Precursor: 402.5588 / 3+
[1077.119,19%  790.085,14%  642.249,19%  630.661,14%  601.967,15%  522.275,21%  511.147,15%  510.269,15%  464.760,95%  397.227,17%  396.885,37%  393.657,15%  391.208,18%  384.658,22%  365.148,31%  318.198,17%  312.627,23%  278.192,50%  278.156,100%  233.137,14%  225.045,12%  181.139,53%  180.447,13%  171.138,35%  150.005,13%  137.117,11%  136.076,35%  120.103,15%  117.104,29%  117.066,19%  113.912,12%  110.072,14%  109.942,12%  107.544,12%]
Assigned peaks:
181.14,y1
278.19,y2
464.76,y7++
522.28,y8++
278.16,b2
396.89,parent-NH3+++
136.08,imm(Y)
Proposed sequence: R[Label:13C(6)]DPNNYR[Label:13C(6)]PR[Label:13C(6)], probability 95%
Modifications: a heavy SILAC label on R1, a heavy SILAC label on R7 and a heavy SILAC label on R9; Chemical formula: C31[13C]18H78N20O15; Intensity explained: 46%; Bonds covered: 4 of 8; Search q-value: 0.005; Taxon: Homo sapiens; Neutral mass: 1204.655 Da; Stretches of unproven order: P3-R7

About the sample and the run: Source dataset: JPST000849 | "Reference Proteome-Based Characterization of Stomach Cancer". The sample material stems from Homo sapiens. Gastric cancer cell lysates mixed with a heavy SILAC-labelled reference proteome, digested, peptides fractionated, and fractions analysed by LC-MS/MS on a Q Exactive. For digestion, trypsin was used. Which instrument and fragmentation? Q Exactive and HCD.